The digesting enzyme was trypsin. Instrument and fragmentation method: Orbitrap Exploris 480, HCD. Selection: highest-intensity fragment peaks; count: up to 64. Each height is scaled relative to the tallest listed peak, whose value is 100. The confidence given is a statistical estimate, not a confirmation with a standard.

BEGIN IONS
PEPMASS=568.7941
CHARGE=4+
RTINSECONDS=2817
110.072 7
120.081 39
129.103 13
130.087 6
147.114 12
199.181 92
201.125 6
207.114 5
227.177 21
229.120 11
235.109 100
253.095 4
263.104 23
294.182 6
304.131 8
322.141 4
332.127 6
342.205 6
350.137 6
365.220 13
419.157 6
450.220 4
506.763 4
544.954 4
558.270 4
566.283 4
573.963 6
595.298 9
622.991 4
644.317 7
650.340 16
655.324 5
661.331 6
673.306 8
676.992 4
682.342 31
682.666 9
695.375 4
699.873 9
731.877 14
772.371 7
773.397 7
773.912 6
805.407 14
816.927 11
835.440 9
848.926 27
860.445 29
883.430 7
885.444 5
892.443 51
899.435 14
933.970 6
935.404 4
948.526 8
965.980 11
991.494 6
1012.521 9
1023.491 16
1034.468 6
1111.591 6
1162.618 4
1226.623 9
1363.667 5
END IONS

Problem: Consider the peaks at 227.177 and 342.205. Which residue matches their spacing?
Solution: Observed 115.028, residue mass 115.027, matched to aspartate (D).

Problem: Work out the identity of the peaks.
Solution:
y1 +K: 147.114
y2 +F: 294.182
y3 +A: 365.220
y6 +KSD: 695.375
y8 +GM[Oxidation]: 899.435
y8^2: 450.220
y9 +L: 1012.521
y9^2: 506.763
y10 +V: 1111.591
y11 +D: 1226.623
y12 +H: 1363.667
y12^2: 682.342
y13^2 +V: 731.877
y14^2 +F: 805.407
y15^2 +S: 848.926
y15^3: 566.283
y16^2 +S: 892.443
y16^3: 595.298
y17^2 +F: 965.980
y17^3: 644.317
y18^2 +D: 1023.491
y18^3: 682.666
b2 +II: 227.177
b3 +D: 342.205
y1-H2O: 129.103
y1-NH3: 130.087
y8-CH4SO: 835.440
y9-CH4SO: 948.526
y11-CH4SO: 1162.618
y12-CH4SO^2: 650.340
y13-CH4SO^2: 699.873
y15-CH4SO^2: 816.927
y16-CH4SO^2: 860.445
y16-H2O^2: 883.430
y18-CH4SO^2: 991.494
a2: 199.181
internal ID-CO: 201.125
internal FS-CO: 207.114
internal ID: 229.120
internal FS: 235.109
internal HD: 253.095
internal DF: 263.104
internal FSS-H2O: 304.131
internal FSS: 322.141
internal DFS-H2O: 332.127
internal DFS: 350.137
immonium H: 110.072
immonium F: 120.081

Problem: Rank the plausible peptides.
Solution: IIDFSSFVHDVLGM[Oxidation]KSDAFK (confidence 0.99)

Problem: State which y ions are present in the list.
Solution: y1, y2, y3, y6, y8, y9, y10, y11, y12, y13, y14, y15, y16, y17 and y18.

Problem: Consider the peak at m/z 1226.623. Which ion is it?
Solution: Ion y11 is the peak at m/z 1226.623: the last 11 residues (DVLGMKSDAFK), charge 1+.